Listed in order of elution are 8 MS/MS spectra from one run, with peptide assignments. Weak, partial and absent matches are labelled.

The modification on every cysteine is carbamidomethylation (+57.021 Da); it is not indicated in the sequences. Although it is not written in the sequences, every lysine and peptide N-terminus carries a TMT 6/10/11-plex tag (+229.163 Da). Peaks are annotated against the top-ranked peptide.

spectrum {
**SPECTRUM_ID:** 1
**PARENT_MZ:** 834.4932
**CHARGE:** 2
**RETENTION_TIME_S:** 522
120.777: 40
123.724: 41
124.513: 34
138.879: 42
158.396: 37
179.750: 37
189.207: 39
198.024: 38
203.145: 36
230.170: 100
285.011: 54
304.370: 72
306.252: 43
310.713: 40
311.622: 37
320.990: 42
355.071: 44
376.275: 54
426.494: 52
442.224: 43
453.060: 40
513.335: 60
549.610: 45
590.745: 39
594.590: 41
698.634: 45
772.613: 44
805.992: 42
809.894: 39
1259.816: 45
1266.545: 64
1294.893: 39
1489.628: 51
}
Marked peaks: none
Candidates, best first: unknown

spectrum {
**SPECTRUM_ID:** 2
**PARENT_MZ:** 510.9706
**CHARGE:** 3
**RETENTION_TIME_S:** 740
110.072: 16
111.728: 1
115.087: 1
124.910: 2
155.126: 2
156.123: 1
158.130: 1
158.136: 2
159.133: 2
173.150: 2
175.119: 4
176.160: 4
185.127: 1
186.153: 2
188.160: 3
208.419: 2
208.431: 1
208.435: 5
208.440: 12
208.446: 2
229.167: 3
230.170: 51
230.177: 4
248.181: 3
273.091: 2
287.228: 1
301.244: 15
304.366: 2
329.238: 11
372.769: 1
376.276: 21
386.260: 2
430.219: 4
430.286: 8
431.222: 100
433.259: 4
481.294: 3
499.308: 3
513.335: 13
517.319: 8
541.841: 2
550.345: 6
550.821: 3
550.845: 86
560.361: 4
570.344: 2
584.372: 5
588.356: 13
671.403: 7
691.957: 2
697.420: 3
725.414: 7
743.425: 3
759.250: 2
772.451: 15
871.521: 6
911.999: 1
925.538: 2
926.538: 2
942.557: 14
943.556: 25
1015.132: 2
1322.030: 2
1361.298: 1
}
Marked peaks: none
Candidates, best first: no reliable match

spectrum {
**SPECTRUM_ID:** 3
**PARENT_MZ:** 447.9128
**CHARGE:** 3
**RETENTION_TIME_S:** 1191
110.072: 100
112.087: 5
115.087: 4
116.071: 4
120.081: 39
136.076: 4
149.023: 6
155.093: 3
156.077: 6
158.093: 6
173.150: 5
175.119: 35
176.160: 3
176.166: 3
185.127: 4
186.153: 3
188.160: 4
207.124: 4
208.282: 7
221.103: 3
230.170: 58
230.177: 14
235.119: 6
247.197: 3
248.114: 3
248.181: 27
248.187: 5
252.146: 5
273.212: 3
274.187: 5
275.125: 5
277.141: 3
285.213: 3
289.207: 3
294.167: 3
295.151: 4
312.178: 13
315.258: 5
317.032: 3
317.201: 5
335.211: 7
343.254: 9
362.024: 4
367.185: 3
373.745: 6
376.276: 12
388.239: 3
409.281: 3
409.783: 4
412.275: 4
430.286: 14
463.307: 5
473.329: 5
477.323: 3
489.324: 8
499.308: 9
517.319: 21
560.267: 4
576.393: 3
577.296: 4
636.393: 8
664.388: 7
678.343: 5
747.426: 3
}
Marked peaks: none
Candidates, best first: none found

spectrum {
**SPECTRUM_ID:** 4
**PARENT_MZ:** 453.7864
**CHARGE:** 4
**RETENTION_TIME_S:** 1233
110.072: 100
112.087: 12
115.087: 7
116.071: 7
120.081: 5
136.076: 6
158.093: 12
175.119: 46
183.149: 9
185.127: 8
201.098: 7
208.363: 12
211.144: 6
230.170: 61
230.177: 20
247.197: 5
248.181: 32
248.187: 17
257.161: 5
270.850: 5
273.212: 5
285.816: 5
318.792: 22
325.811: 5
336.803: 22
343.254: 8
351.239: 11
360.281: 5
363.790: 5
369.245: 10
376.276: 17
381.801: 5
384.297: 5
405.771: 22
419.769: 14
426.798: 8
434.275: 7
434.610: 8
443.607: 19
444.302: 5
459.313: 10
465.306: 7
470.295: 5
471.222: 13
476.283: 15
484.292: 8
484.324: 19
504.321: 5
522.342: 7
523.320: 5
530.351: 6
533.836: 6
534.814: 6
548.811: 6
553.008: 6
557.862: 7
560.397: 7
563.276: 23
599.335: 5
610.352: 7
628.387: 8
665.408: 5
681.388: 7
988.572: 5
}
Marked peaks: y1 +R (175.119) | y4 +PIV (484.324) | y7 2+ +TTK (522.342) | y8 2+ +A (557.862) | y11 2+ +GSA (665.408) | b9 3+ (443.607) | y1-NH3 (158.093) | y2-NH3 (257.161) | y10-NH3 2+ (628.387) | b3-NH3 (523.320) | b4-NH3 (610.352) | b5-NH3 (681.388) | immonium R-NH3 (112.087) | whole tag (230.170)
Candidates, best first:
* RPGSAATTKPIVR - probable, 90%
Elemental formula: C74[13C]8H144N22[15N]2O21 | Mass error: +1.0 ppm | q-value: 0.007 | Species: Homo sapiens

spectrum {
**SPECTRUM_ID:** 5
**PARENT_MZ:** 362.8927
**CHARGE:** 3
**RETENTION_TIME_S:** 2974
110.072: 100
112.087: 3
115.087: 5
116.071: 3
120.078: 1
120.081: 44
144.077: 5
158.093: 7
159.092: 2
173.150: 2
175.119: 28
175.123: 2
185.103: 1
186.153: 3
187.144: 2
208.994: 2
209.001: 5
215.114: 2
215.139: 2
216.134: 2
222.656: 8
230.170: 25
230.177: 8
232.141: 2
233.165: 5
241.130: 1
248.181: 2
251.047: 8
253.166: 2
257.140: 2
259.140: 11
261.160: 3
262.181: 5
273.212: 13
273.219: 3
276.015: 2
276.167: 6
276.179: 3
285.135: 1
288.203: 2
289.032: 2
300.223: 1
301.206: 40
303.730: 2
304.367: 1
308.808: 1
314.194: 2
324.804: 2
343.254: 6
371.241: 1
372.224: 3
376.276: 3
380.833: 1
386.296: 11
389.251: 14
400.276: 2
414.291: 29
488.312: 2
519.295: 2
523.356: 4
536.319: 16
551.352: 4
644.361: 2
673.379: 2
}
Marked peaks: y1 +R (175.119) | y2 +T (276.167) | y3 +L (389.251) | y4 +F (536.319) | y5 +H (673.379) | b1 +A (301.206) | b2 +L (414.291) | b3 +H (551.352) | b3 2+ (276.179) | y1-NH3 (158.093) | y2-NH3 (259.140) | y3-H2O (371.241) | y3-NH3 (372.224) | y4-NH3 (519.295) | a1 (273.212) | a2 (386.296) | a3 (523.356) | internal LT-CO (187.144) | internal LT (215.139) | internal FL-CO (233.165) | internal HF-CO (257.140) | internal FL (261.160) | internal HF (285.135) | immonium H (110.072) | immonium R-NH3 (112.087) | immonium F (120.081) | whole tag (230.170)
Candidates, best first:
* ALHFLTR - probable, 95%
Elemental formula: C48[13C]4H84N13[15N]O11 | Mass error: +1.3 ppm | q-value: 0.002 | Species: Homo sapiens

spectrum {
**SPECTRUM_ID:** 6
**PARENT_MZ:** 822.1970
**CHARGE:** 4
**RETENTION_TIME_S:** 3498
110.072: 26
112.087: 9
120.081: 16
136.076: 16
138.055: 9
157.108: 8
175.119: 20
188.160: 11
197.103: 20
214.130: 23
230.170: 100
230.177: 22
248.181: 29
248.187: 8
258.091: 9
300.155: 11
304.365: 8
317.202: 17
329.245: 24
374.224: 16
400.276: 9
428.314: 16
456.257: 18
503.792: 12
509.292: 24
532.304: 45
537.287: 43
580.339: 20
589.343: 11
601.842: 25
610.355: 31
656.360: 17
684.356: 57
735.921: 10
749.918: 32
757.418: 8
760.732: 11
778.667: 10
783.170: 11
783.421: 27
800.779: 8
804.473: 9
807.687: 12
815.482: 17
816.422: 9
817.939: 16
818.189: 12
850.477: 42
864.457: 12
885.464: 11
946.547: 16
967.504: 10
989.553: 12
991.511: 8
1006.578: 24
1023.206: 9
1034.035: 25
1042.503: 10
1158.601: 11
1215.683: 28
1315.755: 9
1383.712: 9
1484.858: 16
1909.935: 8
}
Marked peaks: y1 +R (175.119) | y4 +PPS (456.257) | y9 (1006.578) | y9 2+ (503.792) | y11 2+ +GR (610.355) | b1 +S (317.202) | b2 +G (374.224) | b3 +Y (537.287) | b4 +F (684.356) | b8 (1042.503) | b10 2+ +VK (749.918) | b15 2+ (1034.035) | b17 3+ +GR (760.732) | y1-H2O (157.108) | y9-NH3 (989.553) | y11-NH3 2+ (601.842) | y14-NH3 2+ (757.418) | y16-H2O 2+ (885.464) | a3 (509.292) | a4 (656.360) | precursor-NH3 4+ (817.939) | internal PSSSVK (815.482) | immonium R-NH3 (112.087) | immonium F (120.081) | immonium Y (136.076) | whole tag (230.170) | precursor-NH3 4+ isotope (818.189)
Candidates, best first:
* SGYFPSSSVKPCPVDGRPPISRPPSR - probable, 90%
Elemental formula: C140[13C]8H235N39[15N]2O41S | Mass error: +2.9 ppm | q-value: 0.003 | Species: Homo sapiens

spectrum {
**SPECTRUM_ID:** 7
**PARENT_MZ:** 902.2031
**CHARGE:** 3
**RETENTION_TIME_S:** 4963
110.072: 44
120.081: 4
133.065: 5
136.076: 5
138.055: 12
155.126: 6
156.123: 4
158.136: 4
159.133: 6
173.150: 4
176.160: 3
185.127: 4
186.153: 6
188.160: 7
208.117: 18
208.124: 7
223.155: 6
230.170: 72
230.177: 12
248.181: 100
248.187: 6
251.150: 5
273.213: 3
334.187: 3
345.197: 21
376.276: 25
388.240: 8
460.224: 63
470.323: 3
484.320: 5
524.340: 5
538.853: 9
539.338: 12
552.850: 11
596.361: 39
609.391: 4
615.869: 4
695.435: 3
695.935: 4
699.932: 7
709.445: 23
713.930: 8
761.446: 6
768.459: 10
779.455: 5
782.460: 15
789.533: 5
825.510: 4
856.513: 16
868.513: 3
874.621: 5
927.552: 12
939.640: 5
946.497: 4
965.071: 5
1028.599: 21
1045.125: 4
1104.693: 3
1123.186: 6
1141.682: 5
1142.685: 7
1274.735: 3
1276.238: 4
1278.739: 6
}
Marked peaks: none
Candidates, best first: unknown

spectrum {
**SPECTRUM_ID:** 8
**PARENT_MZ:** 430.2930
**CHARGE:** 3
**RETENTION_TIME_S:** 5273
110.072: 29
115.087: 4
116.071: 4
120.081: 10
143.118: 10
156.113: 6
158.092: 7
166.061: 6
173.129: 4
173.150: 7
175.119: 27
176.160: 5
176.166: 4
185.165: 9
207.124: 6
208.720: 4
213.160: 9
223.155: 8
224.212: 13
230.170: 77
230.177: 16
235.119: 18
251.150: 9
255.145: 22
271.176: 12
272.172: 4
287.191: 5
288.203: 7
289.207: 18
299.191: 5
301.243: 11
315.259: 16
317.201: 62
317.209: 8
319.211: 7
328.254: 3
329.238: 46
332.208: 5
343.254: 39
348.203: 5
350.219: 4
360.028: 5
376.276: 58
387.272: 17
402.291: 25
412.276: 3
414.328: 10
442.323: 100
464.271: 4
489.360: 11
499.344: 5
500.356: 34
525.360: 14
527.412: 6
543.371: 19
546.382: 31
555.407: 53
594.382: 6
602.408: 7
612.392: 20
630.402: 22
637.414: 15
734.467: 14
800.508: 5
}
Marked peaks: y1 +R (175.119) | y2 +I (288.203) | y3 +V (387.272) | y4 +L (500.356) | y5 +H (637.414) | y5 2+ (319.211) | y6 +P (734.467) | b1 +V (329.238) | b2 +L (442.323) | b3 +I (555.407) | y1-NH3 (158.092) | y2-NH3 (271.176) | a1 (301.243) | a2 (414.328) | a3 (527.412) | internal IPH (348.203) | internal HLV (350.219) | immonium H (110.072) | whole tag (230.170)
Candidates, best first:
* VLIPHLVIR - confident, 98%
Elemental formula: C59[13C]4H110N15[15N]O12 | Mass error: -1.7 ppm | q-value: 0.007 | Species: Homo sapiens
Looks chimeric with: IVTSLGLK, 3+, precursor 430.29. Ions: y1 (376.276) | y2 (489.360) | b3 (543.371) | y3 (546.382) | b4 (630.402) | b6 (800.508)

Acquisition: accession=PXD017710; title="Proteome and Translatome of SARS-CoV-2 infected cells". This one is from Homo sapiens. Recorded for this sample: run type: fraction series; material: cells; fraction: 8. Protease: trypsin. Fragmentation by HCD; spectra measured on Q Exactive HF.